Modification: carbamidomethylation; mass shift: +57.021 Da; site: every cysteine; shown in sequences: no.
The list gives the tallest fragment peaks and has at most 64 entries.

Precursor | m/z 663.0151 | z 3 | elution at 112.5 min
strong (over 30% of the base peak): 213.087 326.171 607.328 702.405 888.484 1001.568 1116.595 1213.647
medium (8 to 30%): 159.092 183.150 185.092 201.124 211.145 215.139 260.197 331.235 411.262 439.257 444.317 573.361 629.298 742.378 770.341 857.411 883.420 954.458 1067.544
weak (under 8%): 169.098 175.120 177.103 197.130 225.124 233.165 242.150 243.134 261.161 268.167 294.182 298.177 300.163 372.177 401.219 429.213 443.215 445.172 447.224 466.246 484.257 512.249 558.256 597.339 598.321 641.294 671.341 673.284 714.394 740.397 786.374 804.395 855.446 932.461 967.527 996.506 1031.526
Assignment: ELGFIEPAVVQSM(+15.99)YIFK (strong)
PTMs: oxidation on M13
Chemical formula: C94H143N19O26S
Matched intensity: 7%
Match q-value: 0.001
Annotation:
- 215.139: a2
- 225.124: b2-H2O
- 243.134: b2
- 294.182: y2
- 429.213: b4-H2O
- 447.224: b4
- 671.341: b6-H2O
- 740.397: y6-CH4SO
- 804.395: y6
- 932.461: y7
- 967.527: y8-CH4SO
- 1031.526: y8
Likely also present: LPDLWEELAIK, 2+, precursor 663.87. Ions: b2 211.145, y2 260.197, b3 326.171, y3 331.235, b4 439.257, y4 444.317, y5 573.361, y6 702.405, b7 883.420, y7 888.484, b8 996.506, y8 1001.568, b9 1067.544, y9 1116.595, y10 1213.647

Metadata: The sample material stems from Bombyx mori. Experimental condition: material: whole animal; time: egg, freshly laid (white); stage: egg. Digest: trypsin. Instrument: Orbitrap Exploris 480, HCD.